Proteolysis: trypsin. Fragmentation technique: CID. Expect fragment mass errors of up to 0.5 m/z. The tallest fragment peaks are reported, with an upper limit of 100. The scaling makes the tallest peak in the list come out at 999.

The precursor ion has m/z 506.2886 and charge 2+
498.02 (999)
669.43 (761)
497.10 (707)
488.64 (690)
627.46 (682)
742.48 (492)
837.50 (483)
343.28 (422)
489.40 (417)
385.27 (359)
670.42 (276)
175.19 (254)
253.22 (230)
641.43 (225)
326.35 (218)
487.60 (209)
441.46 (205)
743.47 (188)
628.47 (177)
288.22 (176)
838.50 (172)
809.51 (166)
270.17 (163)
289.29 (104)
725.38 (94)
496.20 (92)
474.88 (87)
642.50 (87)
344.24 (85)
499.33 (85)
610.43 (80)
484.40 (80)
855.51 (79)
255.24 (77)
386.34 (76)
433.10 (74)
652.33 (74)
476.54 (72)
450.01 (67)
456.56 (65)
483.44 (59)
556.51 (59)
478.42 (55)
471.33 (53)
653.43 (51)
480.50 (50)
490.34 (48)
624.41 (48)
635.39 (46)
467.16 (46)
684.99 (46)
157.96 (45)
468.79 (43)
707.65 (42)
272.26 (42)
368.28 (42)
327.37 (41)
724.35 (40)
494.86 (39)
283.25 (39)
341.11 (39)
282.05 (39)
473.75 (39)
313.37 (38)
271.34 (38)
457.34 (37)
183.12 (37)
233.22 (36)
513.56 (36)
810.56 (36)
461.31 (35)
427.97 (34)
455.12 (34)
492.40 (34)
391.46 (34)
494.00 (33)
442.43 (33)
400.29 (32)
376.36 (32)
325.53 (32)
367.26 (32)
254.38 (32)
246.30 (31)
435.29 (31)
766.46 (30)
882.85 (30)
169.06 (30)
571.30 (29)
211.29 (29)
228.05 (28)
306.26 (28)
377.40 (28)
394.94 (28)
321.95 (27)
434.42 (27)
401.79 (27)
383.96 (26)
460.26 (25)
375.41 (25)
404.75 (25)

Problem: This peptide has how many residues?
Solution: Residues: 9.

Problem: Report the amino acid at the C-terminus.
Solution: Residue: arginine (R).

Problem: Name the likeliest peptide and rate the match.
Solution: LRDNGIPAR
Certainty: high, 99%
Not ruled out: none in contention

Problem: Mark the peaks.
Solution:
175.19,y1
246.30,y2
343.28,y3
627.46,y6
742.48,y7
270.17,b2
385.27,b3
499.33,b4
669.43,b6
766.46,b7
837.50,b8
610.43,y6-17
725.38,y7-17
253.22,b2-17
367.26,b3-18
368.28,b3-17
641.43,a6
809.51,a8
497.10,prec-18(2+)
386.34,b3 isotope
628.47,y6 isotope
670.42,b6 isotope
743.47,y7 isotope
838.50,b8 isotope

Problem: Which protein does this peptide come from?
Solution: Protocadherin Fat 4 (CGI_10011029, K1QB61), residues 710 to 718; the same sequence is also encoded elsewhere (other genes: 2).

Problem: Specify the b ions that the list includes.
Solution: b2, b3, b4, b6, b7 and b8.

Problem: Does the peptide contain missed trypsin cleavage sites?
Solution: Yes: after R2 (1 in all).